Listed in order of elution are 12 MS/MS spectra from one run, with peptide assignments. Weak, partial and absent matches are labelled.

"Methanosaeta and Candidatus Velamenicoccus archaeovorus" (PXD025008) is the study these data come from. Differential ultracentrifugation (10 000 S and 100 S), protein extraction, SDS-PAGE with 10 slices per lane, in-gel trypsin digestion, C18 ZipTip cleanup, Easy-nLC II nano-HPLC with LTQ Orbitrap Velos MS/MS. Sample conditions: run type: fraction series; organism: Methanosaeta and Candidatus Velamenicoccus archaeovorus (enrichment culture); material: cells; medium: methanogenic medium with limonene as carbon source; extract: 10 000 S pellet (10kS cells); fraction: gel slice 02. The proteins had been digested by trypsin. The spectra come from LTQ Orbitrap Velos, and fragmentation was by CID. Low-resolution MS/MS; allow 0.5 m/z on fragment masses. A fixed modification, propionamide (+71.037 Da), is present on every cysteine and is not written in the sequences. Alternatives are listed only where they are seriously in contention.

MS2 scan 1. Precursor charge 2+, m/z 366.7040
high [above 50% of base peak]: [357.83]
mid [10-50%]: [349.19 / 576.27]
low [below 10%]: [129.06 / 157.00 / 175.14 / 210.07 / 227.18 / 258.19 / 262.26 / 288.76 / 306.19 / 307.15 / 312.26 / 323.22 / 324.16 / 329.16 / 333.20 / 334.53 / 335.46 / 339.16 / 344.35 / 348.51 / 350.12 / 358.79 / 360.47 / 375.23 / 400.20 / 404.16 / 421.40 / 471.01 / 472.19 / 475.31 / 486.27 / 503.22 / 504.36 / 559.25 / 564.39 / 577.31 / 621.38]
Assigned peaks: y1+ at 175.14, y2+ at 262.26, y3+ at 333.20, y4+ at 404.16, y5+ at 475.31, y6+ at 576.27, y6++ at 288.76, b2+ at 157.00, b3+ at 258.19, b4+ at 329.16, b5+ at 400.20, y6-NH3+ at 559.25, a2+ at 129.06, precursor-H2O++ at 357.83, y6+ isotope at 577.31
Top hit: GVTAAASR, probability 90%

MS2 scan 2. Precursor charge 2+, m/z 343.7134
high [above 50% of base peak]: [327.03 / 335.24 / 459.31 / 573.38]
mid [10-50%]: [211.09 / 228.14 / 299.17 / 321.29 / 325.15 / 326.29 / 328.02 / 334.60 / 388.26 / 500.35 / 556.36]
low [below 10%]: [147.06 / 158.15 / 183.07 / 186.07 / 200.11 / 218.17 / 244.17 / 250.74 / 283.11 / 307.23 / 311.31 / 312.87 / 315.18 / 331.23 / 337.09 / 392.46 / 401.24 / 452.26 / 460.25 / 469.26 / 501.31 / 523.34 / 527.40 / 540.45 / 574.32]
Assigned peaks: y1+ at 147.06, y2+ at 218.17, y3+ at 331.23, y4+ at 388.26, y5+ at 459.31, y6+ at 573.38, b2+ at 228.14, b3+ at 299.17, b5+ at 469.26, b6+ at 540.45, y6-NH3+ at 556.36, b2-NH3+ at 211.09, b5-NH3+ at 452.26, b6-NH3+ at 523.34, precursor-H2O++ at 334.60, y5+ isotope at 460.25, y6+ isotope at 574.32
Top hit: INAGIAK, probability 98%

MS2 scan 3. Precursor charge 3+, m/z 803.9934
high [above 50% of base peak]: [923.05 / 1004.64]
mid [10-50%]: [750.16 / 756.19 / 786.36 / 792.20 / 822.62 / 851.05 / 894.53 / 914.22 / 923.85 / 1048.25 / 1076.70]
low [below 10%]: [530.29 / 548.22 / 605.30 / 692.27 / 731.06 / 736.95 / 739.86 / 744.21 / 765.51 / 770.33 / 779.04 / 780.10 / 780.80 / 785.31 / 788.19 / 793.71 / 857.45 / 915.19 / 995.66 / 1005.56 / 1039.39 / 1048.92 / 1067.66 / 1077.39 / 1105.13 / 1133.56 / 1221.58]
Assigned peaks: no ion series assigned
Top hit: unassigned

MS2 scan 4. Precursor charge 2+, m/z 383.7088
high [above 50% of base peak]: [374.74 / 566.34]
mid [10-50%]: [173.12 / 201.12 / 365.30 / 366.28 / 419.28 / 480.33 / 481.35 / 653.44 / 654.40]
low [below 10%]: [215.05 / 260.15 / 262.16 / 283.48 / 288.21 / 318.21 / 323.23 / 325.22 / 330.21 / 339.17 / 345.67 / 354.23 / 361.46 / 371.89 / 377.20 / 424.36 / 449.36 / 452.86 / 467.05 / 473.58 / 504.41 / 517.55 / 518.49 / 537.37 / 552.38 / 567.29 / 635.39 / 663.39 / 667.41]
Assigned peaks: y3+ at 318.21, y4+ at 419.28, y5+ at 566.34, y6+ at 653.44, b2+ at 201.12, b4+ at 449.36, y6-H2O+ at 635.39, b3-H2O+ at 330.21, a2+ at 173.12, precursor-H2O++ at 374.74, y5+ isotope at 567.29, y6+ isotope at 654.40
Top hit: ISFTGNK, probability 75%

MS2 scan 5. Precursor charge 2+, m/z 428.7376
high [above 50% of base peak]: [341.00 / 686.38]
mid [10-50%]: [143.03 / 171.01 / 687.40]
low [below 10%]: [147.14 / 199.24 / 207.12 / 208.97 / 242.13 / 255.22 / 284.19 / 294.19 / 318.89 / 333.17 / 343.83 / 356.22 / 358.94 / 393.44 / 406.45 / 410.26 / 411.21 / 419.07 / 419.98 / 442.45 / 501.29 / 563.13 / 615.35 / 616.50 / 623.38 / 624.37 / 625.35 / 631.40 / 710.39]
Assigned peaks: y1+ at 147.14, y2+ at 333.17, y4+ at 501.29, y5+ at 615.35, y6+ at 686.38, y6++ at 343.83, y7++ at 393.44, b2+ at 171.01, b3+ at 242.13, b4+ at 356.22, b7+ at 710.39, b5-NH3+ at 410.26, a2+ at 143.03, precursor-H2O++ at 419.98, y5+ isotope at 616.50, y6+ isotope at 687.40
Top hit: AVANAPWK, probability 95%

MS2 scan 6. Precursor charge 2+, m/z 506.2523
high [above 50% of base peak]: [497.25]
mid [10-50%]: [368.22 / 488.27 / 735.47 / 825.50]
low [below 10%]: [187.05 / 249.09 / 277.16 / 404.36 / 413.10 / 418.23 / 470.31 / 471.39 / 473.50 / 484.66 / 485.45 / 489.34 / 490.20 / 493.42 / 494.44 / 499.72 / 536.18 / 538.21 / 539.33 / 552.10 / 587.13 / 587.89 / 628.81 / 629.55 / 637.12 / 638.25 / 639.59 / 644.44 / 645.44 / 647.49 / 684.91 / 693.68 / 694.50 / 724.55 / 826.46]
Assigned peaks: y6+ at 724.55, y7+ at 825.50, b2+ at 187.05, precursor-H2O++ at 497.25, y7+ isotope at 826.46
Top hit: GETSDYVLK, probability 40%

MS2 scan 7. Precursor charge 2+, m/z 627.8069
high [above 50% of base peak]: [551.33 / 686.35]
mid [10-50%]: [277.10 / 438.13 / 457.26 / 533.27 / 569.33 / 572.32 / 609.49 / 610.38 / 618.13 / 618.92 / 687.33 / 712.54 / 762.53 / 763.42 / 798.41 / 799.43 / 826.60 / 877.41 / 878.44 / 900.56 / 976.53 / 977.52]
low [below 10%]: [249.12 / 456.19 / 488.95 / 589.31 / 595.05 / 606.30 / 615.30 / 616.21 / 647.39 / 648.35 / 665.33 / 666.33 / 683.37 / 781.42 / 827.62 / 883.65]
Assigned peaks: no ion series assigned
Top hit: unknown

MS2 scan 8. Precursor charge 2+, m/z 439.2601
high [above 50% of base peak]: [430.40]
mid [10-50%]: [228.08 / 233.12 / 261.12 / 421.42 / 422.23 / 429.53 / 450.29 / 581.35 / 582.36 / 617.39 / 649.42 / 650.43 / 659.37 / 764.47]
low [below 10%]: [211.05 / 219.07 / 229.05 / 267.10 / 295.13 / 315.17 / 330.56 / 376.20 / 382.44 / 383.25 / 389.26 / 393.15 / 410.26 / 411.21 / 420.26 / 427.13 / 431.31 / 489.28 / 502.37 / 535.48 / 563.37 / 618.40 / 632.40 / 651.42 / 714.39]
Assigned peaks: y3+ at 393.15, y4+ at 450.29, y5+ at 563.37, y6+ at 650.43, y7+ at 764.47, b2+ at 228.08, b3+ at 315.17, y3-NH3+ at 376.20, b2-NH3+ at 211.05, b4-H2O+ at 410.26, b4-NH3+ at 411.21, b7-NH3+ at 714.39, precursor-H2O++ at 430.40, y6+ isotope at 651.42
Top hit: LNSLGFVK, probability 95%

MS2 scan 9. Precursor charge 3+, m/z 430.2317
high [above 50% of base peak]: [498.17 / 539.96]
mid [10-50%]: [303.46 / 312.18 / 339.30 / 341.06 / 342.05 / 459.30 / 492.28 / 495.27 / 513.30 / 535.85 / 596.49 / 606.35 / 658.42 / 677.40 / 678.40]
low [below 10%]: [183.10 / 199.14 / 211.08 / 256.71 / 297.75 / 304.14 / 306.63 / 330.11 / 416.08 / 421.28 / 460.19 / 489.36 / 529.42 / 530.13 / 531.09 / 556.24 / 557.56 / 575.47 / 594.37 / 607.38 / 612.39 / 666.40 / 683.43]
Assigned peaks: no ion series assigned
Top hit: none found

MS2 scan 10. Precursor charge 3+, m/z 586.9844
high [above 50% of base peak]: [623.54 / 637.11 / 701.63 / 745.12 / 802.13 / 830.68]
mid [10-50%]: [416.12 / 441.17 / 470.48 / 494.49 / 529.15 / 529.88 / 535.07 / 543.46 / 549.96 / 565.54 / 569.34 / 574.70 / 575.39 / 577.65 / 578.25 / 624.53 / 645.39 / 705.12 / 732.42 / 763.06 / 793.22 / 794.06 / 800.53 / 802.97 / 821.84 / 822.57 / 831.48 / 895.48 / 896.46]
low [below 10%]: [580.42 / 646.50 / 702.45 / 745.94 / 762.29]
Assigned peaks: y5+ at 645.39, y8++ at 494.49, y10++ at 580.42, y11++ at 637.11, y12++ at 701.63, y13++ at 745.12, y14++ at 802.13, y15++ at 830.68, b15++ or y14-H2O++ at 793.22, y5+ isotope at 646.50
Top hit: VGNSELGDTIKPPIYR, probability 99%

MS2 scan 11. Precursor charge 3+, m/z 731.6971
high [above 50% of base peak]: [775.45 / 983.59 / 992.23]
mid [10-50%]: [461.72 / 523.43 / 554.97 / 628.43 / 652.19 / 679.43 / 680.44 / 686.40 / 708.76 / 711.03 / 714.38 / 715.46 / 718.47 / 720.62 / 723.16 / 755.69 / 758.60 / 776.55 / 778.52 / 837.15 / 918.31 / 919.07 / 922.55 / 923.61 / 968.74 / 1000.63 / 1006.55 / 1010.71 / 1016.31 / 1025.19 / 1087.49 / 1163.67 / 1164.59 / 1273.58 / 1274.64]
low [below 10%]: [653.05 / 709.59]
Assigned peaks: no ion series assigned
Top hit: not identified

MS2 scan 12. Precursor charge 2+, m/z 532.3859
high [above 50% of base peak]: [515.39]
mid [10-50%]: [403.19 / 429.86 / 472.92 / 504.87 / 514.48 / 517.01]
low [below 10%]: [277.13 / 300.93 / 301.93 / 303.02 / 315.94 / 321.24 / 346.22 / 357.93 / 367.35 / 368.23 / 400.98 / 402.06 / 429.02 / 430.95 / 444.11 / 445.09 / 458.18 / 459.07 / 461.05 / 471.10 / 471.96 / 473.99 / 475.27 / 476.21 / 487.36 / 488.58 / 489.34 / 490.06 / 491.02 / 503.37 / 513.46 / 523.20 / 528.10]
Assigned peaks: no ion series assigned
Top hit: no peptide assigned